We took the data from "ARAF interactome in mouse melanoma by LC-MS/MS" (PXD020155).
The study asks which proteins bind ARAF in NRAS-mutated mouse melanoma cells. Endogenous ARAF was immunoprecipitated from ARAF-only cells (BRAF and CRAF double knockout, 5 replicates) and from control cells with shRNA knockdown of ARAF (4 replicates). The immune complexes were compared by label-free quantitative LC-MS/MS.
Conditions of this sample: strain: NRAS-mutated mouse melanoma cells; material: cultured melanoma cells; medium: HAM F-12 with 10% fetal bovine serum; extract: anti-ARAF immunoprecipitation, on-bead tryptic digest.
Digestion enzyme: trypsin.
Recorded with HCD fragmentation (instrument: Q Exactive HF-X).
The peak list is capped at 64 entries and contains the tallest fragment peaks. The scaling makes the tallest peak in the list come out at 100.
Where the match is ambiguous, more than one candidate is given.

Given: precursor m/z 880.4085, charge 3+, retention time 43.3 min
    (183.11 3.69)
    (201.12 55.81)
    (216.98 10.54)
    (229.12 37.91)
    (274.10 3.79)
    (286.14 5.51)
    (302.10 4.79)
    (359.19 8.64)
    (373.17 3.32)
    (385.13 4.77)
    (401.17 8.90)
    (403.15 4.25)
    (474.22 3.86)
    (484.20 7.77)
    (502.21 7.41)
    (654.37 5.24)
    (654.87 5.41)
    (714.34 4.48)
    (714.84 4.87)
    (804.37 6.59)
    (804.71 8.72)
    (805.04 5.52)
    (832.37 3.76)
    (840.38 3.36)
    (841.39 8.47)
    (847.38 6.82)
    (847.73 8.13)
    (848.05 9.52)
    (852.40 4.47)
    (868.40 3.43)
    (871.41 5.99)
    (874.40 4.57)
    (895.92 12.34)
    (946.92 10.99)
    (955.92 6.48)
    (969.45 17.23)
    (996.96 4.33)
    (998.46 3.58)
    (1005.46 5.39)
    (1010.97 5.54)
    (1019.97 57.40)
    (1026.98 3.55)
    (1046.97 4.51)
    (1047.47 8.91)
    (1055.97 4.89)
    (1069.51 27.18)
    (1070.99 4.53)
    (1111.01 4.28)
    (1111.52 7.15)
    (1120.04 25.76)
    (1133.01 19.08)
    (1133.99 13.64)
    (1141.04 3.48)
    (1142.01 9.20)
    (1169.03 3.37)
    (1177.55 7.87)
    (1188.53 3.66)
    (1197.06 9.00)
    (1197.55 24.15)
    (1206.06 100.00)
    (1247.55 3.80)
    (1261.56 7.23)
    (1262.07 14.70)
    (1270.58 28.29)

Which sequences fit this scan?
VEGDTVTFSFEMRSGREHNTPDK - 99%

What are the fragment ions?
1206.06  y21++
1019.97  y17++
201.12  a2
229.12  b2
1270.58  y22++
1069.51  y18++
1120.04  y19++
1197.55  y21-NH3++
969.45  y16++
1262.07  y22-NH3++
895.92  y15++
1197.06  y21-H2O++
401.17  b4
359.19  y3
1177.55  y20++
484.20  b5-H2O
502.21  b5
1261.56  y22-H2O++
1111.52  y19-NH3++
847.38  y22+++
804.37  y21+++
1010.97  y17-H2O++
286.14  b3
714.84  y12++ 13C
302.10  int. EGD
874.40  p-H2O+++
714.34  y12++
852.40  y14++
1111.01  y19-H2O++
403.15  int. EGDT
474.22  a5
274.10  int. GDT
1141.04  b20++
1169.03  y20-NH3++
840.38  y7
373.17  a4